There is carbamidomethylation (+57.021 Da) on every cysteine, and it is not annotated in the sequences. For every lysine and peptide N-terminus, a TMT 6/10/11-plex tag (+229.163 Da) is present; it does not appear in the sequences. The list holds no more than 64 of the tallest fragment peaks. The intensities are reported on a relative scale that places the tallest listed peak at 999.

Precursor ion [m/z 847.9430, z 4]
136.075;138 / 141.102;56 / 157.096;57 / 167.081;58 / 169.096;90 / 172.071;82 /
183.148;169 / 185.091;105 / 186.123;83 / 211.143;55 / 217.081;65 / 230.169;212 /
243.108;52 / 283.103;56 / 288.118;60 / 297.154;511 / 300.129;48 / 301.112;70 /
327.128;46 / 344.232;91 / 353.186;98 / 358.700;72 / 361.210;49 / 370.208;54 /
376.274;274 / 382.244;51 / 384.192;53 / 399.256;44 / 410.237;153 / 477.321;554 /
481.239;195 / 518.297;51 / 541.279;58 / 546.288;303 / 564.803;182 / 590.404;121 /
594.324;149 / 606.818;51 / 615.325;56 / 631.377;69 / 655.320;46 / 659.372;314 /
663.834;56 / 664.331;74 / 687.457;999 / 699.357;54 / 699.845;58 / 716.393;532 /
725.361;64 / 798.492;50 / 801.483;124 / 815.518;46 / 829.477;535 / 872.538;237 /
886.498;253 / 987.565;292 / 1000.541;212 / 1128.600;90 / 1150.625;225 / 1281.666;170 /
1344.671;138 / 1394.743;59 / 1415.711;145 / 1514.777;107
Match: MGQLGLGNQTDAVPSPAQIMYN[Deamidated]GQPITK
How sure: 99%
Runners-up: none in contention
Modified residues: deamidation on N22; Calculated mass: 3387.7572 Da; Mass error: -4.2 ppm; Matched intensity: 88%; Bond coverage: 21 of 27; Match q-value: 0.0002; Protein: Protein RCC2 (RCC2, Q9P258); Position in protein: 231-258
Peaks accounted for: 136.075 Imm-Y, 141.102 internal PA-CO, 157.096 internal PS-CO, 167.081 internal PS-H2O, 169.096 internal PA, 172.071 internal GN, 183.148 internal PI-CO, 185.091 internal PS, 211.143 internal PI, 217.081 internal TD, 230.169 cleaved tag, 243.108 internal NQ, 288.118 internal TDA, 297.154 internal PAQ, 300.129 internal GNQ, 301.112 internal N[Deamidated]GQ, 344.232 y4++, 361.210 b1, 376.274 y1, 399.256 y5-H2O++, 410.237 internal PAQI, 477.321 y2, 481.239 internal PSPAQ, 518.297 a3, 541.279 internal PAQIM, 546.288 b3, 590.404 y3, 594.324 internal PSPAQI, 631.377 a4, 659.372 b4, 687.457 y4, 716.393 b5, 798.492 y5-NH3, 801.483 a6, 815.518 y5, 829.477 b6, 872.538 y6, 886.498 b7, 987.565 y7, 1000.541 b8, 1128.600 b9, 1150.625 y8, 1281.666 y9, 1344.671 b11, 1394.743 y10, 1415.711 b12, 1514.777 b13

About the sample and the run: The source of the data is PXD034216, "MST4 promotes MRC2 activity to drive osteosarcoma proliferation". Taxon: Homo sapiens. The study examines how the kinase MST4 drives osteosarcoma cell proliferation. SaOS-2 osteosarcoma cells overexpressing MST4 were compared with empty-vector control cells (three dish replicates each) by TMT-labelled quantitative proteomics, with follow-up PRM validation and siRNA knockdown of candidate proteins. Sample conditions: strain: SaOS-2; material: osteosarcoma cells; tmt mix: MST4 overexpression and empty vector control, three replicates each. Digestion enzyme: trypsin. Tandem mass spectra were obtained on Orbitrap Fusion by means of HCD fragmentation.